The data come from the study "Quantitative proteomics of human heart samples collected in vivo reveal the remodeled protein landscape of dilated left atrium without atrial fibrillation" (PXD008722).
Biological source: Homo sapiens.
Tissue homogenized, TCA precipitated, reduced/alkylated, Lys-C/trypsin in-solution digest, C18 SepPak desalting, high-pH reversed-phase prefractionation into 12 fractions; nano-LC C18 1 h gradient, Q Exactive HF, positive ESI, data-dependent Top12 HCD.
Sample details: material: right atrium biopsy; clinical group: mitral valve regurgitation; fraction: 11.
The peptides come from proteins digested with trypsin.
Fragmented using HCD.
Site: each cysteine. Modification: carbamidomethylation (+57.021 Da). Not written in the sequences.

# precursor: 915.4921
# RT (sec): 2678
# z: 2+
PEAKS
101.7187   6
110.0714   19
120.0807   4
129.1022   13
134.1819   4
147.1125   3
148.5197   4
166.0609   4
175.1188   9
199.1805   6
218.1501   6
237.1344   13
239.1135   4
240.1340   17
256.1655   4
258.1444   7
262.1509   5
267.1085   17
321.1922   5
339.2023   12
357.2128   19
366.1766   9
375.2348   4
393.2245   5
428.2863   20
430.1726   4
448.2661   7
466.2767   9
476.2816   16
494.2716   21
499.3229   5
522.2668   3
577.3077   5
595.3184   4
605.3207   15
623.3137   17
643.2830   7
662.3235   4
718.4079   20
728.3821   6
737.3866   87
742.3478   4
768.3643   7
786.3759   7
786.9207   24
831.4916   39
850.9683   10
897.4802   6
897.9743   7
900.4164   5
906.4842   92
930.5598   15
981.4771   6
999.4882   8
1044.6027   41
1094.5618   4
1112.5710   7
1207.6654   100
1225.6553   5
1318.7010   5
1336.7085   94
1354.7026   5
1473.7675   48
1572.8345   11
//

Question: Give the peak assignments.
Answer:
- 175.1188: y1 +R
- 262.1509: y2 +S
- 375.2348: y3 +L
- 476.2816: y4 +T
- 605.3207: y5 +E
- 718.4079: y6 +L
- 831.4916: y7 +L
- 930.5598: y8 +V
- 1044.6027: y9 +N
- 1207.6654: y10 +Y
- 1336.7085: y11 +E
- 1473.7675: y12 +H
- 737.3866: y12^2
- 1572.8345: y13 +V
- 786.9207: y13^2
- 850.9683: y14^2 +K
- 258.1444: b2 +EK
- 357.2128: b3 +V
- 494.2716: b4 +H
- 623.3137: b5 +E
- 786.3759: b6 +Y
- 900.4164: b7 +N
- 999.4882: b8 +V
- 1112.5710: b9 +L
- 1225.6553: b10 +L
- 1354.7026: b11 +E
- 728.3821: b12^2 +T
- 1318.7010: y11-H2O
- 240.1340: b2-H2O
- 339.2023: b3-H2O
- 768.3643: b6-H2O
- 981.4771: b8-H2O
- 1094.5618: b9-H2O
- 466.2767: a4
- 595.3184: a5
- 906.4842: parent-H2O^2
- 237.1344: internal-VH
- 239.1135: internal-HE-CO
- 267.1085: internal-HE
- 366.1766: internal-VHE
- 430.1726: internal-HEY
- 110.0714: H immonium

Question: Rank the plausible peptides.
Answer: EKVHEYNVLLETLSR
P(correct): 99%

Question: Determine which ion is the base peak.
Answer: It is y10 at m/z 1207.6654: the last 10 residues (YNVLLETLSR), charge 1+.